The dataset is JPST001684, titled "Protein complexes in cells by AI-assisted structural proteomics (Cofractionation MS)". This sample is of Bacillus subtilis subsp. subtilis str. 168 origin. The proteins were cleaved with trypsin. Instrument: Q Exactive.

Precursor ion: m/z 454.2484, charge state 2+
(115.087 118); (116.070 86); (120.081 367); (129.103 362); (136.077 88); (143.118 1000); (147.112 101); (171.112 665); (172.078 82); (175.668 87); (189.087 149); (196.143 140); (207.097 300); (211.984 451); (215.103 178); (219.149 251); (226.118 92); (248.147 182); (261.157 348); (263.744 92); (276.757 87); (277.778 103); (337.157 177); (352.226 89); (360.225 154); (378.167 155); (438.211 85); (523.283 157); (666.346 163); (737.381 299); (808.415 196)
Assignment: VAAE[Methyl]YVNK 90%
Molecular formula: C41H66N10O13
Theoretical neutral mass: 906.4811 Da
Backbone bonds with an ion: 7 of 7
Order taken from the database: none
Identified fragments: 129.10 = y1-H2O+, 136.08 = imm. Y, 143.12 = a2+, 147.11 = y1+, 171.11 = b2+, 215.10 = int AE[Methyl], 261.16 = y2+, 360.23 = y3+, 378.17 = int AE[Methyl]Y, 523.28 = y4+, 666.35 = y5+, 737.38 = y6+, 808.42 = y7+